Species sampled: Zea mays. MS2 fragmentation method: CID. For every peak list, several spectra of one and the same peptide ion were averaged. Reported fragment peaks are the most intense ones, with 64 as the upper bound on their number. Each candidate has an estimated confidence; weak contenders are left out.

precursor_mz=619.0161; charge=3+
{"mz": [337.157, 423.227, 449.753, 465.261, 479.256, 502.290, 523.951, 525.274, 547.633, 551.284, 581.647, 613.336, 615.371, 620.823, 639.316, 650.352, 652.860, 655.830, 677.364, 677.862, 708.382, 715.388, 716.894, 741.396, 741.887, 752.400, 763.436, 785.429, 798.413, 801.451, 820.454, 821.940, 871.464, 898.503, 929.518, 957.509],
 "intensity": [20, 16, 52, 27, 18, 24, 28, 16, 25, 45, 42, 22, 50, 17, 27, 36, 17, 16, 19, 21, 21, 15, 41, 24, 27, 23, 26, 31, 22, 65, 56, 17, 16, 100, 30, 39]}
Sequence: LTAHQVLGHPWLQNIK
Assignment confidence: confident, 99%
Alternative assignments: none
Mods: none; Monoisotopic mass: 1854.0264 Da; Backbone bonds with an ion: 14 of 15
Peak assignments: 337.16: internal AHQ; 423.23: b4; 449.75: y7++; 479.26: b9++; 502.29: y4; 523.95: y13+++; 525.27: internal PWLQ; 547.63: y14+++; 551.28: b5; 613.34: parent-NH3+++; 615.37: y5; 620.82: b11++; 639.32: internal PWLQN; 650.35: b6; 652.86: y11++; 677.36: b12++; 677.86: b12++ isotope; 708.38: y12-NH3++; 716.89: y12++; 741.40: b13++; 741.89: b13++ isotope; 752.40: internal PWLQNI; 763.44: b7; 785.43: y13++; 798.41: b14++; 801.45: y6; 820.45: b8; 871.46: y15++; 898.50: y7; 929.52: a9; 957.51: b9